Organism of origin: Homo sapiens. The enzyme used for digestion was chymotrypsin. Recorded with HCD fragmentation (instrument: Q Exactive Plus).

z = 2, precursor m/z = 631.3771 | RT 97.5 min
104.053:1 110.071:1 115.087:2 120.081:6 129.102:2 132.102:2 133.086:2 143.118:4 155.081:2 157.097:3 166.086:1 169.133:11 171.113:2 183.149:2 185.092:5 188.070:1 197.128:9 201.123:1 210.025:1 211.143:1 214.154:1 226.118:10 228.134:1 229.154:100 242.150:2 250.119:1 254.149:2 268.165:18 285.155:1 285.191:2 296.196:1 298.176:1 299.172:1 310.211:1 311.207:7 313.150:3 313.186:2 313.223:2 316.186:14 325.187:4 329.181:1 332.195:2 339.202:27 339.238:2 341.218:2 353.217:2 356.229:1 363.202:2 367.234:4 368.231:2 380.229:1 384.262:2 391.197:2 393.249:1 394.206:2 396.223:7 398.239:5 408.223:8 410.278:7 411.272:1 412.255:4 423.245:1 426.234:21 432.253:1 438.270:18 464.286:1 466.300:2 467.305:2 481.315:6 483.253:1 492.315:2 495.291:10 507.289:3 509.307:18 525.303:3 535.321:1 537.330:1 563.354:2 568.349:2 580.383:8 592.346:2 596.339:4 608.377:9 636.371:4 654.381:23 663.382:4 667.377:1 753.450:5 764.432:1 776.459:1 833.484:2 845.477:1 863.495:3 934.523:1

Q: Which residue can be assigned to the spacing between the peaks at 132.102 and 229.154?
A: The observed gap, 97.052, agrees with the residue mass of proline (P), 97.053.

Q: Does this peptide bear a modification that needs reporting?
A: No, none.

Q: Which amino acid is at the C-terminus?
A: The residue is leucine or isoleucine (L/I).

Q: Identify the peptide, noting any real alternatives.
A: GLPVAAVPGALSPL - confident, 99%

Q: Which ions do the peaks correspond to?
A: 132.102 (y1), 229.154 (y2), 316.186 (y3), 654.381 (y7), 753.450 (y8), 171.113 (b2), 268.165 (b3), 367.234 (b4), 438.270 (b5), 509.307 (b6), 608.377 (b7), 833.484 (b10), 211.143 (y2-H2O), 298.176 (y3-H2O), 636.371 (y7-H2O), 143.118 (a2), 339.238 (a4), 410.278 (a5), 481.315 (a6), 580.383 (a7), 155.081 (PG internal), 157.097 (SP-CO internal), 169.133 (PV-CO internal), 185.092 (SP internal), 197.128 (PV internal), 201.123 (LS internal), 226.118 (PGA internal), 242.150 (VAA internal), 254.149 (VPG internal), 310.211 (LPV internal), 325.187 (AVPG internal), 329.181 (GALS internal), 339.202 (PVAA internal), 341.218 (VAAV internal), 426.234 (PGALS internal), 535.321 (PVAAVP internal)

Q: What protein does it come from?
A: Isoform 3 of Polypyrimidine tract-binding protein 2 (PTBP2, Q9UKA9-3), residues 302 to 315.

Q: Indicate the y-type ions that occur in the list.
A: y1, y2, y3, y7 and y8.

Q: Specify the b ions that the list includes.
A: b2, b3, b4, b5, b6, b7 and b10.

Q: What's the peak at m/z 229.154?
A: The signal at m/z 229.154 is annotated y2: the last 2 residues (PL), charge 1+.